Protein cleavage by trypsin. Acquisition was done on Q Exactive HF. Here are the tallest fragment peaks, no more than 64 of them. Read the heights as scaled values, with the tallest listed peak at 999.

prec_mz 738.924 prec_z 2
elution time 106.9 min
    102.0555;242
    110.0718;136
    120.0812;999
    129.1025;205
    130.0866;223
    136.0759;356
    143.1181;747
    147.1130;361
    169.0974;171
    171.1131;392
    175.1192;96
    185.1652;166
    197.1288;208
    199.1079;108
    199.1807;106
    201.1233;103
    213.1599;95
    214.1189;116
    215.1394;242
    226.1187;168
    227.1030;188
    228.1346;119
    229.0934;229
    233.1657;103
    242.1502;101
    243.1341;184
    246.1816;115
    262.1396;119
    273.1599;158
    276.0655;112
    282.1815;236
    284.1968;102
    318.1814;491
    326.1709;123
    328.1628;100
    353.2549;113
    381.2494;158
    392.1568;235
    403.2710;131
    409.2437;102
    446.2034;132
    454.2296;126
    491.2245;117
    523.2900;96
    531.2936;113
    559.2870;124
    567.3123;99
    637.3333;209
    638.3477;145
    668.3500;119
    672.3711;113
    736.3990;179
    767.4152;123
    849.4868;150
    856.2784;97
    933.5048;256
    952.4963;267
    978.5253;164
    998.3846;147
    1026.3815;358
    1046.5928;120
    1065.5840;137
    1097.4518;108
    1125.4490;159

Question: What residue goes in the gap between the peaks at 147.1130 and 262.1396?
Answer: The peaks are 115.0266 apart, matching aspartate (D) with residue mass 115.0269.

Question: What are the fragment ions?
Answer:
- 120.08: immonium F
- 129.10: y(1)-H2O
- 130.09: y(1)-NH3
- 136.08: immonium Y
- 143.12: a(2)
- 147.11: y(1)
- 171.11: b(2)
- 262.14: y(2)
- 284.20: int LLG
- 318.18: b(3)
- 381.25: int LLGP
- 446.20: int GPQY
- 933.50: y(8)
- 1046.59: y(9)

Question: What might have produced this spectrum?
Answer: IGFLLGPQYLIDK, probability 99%

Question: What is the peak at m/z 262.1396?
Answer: Identity of m/z 262.1396: y(2) - the last 2 residues (DK), charge 1+.